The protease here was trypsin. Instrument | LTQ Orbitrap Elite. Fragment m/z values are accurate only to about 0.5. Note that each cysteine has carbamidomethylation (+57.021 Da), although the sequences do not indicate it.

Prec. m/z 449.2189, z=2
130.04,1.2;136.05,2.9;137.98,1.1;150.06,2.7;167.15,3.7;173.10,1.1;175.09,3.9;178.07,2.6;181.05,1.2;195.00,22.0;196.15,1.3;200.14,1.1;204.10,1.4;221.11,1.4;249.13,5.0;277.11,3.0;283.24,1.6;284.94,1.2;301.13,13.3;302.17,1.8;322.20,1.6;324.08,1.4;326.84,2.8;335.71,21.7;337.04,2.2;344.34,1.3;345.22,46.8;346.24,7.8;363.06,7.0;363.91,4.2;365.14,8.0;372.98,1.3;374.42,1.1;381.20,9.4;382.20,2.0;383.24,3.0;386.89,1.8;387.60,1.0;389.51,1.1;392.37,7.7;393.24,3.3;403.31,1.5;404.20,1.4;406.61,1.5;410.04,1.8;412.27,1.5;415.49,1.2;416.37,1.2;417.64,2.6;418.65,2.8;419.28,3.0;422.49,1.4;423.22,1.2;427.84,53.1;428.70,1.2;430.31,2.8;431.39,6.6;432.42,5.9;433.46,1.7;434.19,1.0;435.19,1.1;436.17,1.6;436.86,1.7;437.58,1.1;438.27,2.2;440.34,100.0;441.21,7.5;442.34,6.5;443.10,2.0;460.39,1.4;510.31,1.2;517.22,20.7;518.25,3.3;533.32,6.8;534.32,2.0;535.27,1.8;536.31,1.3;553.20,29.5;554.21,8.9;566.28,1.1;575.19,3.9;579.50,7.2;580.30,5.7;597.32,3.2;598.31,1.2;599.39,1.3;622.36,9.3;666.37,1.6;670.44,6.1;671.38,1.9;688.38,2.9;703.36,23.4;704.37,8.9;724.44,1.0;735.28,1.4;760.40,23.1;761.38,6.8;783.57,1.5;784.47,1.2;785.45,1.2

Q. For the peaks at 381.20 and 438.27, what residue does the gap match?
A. The residue matching the gap of 57.07 is glycine (G), residue mass 57.02.

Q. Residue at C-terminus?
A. Arginine [R].

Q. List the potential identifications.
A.
- HGWGDIGR [secure, 99%]

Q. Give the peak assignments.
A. 440.34 (parent-18^2), 345.22 (y3), 553.20 (b5), 703.36 (y6), 760.40 (y7), 195.00 (b2), 517.22 (y5), 381.20 (b3), 704.37 (y6 iso1), 554.21 (b5 iso1), 363.06 (b3-18), 761.38 (y7 iso1), 175.09 (y1), 167.15 (a2), 518.25 (y5 iso1), 438.27 (b4), 382.20 (b3 iso1)

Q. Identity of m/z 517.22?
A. That's y5 at m/z 517.22, in other words the last 5 residues (GDIGR), charge 1+.

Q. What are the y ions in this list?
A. y1, y3, y5, y6 and y7.